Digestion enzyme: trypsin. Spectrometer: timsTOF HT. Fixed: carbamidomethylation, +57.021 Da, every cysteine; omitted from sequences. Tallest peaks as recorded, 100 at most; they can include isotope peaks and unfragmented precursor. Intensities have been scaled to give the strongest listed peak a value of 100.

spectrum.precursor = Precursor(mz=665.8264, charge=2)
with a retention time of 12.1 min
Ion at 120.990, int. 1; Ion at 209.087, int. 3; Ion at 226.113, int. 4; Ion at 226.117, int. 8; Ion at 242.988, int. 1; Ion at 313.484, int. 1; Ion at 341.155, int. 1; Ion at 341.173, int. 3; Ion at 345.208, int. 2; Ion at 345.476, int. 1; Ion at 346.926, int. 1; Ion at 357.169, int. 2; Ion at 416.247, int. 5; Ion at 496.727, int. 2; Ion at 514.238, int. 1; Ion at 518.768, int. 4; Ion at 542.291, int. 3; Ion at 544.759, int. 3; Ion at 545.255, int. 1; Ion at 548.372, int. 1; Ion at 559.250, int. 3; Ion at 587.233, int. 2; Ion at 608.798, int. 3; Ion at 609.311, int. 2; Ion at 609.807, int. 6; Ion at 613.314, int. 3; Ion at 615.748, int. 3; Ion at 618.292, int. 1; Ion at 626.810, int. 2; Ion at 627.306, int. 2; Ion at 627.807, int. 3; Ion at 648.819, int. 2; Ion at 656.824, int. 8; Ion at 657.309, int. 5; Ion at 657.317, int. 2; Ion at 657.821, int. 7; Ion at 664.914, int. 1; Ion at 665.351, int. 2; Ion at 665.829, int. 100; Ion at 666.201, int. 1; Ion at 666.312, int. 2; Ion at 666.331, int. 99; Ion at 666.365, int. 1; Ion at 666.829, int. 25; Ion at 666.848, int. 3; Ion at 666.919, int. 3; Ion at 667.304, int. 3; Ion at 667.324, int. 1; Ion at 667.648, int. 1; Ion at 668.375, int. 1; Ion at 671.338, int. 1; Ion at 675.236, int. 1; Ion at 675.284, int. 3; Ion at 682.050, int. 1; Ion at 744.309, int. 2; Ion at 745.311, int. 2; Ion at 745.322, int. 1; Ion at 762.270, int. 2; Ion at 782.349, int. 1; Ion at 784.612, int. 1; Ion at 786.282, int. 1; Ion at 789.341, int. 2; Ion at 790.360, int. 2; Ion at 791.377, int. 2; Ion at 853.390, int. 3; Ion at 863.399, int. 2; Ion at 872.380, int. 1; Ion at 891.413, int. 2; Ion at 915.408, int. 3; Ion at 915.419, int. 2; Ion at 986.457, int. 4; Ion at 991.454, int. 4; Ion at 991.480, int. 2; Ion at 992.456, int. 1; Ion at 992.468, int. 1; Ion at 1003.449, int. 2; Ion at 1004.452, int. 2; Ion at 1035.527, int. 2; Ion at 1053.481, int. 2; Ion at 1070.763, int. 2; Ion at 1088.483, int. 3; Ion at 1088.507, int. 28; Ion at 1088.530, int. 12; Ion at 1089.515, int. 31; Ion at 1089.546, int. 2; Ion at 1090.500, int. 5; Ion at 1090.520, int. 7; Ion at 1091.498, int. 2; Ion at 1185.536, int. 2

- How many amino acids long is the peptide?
  It has 12 residues.

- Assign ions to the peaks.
  345.208 y3 +PTK, 416.247 y4 +A, 991.454 y9, 1088.507 y10 +P, 544.759 y10(2+), 608.798 y11(2+) +K, 542.291 b5, 671.338 b6 +E, 915.408 b8 +ED, 986.457 b9 +A, 872.380 y8-18, 226.117 b2-17, 782.349 b7-18, 656.824 parent-18(2+), 657.317 parent-17(2+), 665.829 parent(2+), 545.255 y10(2+) 13C, 666.331 parent(2+) 13C, 666.829 parent(2+) 13C2, 992.456 y9 13C, 1089.515 y10 13C, 1090.520 y10 13C2

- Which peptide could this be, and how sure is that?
  NKPTTEEDAPTK
How sure: 99%

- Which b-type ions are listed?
  b5, b6, b8 and b9.

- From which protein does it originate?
  DUF4013 domain-containing protein (NEF87_002429, A0ABY6HUC1), residues 6 to 17.

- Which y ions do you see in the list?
  y3, y4, y9, y10 and y11.

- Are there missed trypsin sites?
  Zero missed sites.